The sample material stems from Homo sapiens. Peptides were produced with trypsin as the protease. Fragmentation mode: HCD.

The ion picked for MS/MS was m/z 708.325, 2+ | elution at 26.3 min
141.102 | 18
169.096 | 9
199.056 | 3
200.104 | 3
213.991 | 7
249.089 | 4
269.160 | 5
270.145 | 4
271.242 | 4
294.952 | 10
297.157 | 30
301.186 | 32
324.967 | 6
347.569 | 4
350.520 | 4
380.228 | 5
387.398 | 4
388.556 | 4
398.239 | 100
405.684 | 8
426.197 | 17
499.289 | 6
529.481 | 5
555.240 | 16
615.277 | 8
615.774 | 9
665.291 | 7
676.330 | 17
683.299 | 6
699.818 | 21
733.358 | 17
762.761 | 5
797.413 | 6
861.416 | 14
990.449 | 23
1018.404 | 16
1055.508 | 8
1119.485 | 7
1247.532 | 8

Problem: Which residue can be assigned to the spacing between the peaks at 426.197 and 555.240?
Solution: The gap equals 129.043 and corresponds to glutamate (E), which has a residue mass of 129.043.

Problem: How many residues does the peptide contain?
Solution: The peptide is 13 residues long.

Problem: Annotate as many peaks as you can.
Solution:
m/z 301.186: y3
m/z 398.239: y4
m/z 499.289: y5
m/z 733.358: y7
m/z 861.416: y8
m/z 990.449: y9
m/z 1119.485: y10
m/z 1247.532: y11
m/z 169.096: b2
m/z 297.157: b3
m/z 426.197: b4
m/z 555.240: b5
m/z 683.299: b6
m/z 1018.404: b9
m/z 380.228: y4-H2O
m/z 797.413: y8-CH4SO
m/z 615.277: y11-H2O++
m/z 615.774: y11-NH3++
m/z 665.291: b6-H2O
m/z 141.102: a2
m/z 269.160: a3
m/z 676.330: parent-CH4SO++
m/z 699.818: parent-NH3++
m/z 200.104: internal-AQ
m/z 249.089: internal-M[Oxidation]T

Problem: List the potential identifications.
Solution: {"PAQEEQSM[Oxidation]TPPGK": "99%"}

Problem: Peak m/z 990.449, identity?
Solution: m/z 990.449 is labelled y9, which refers to the last 9 residues (EQSMTPPGK), charge 1+.

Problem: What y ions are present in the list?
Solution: y3, y4, y5, y7, y8, y9, y10 and y11.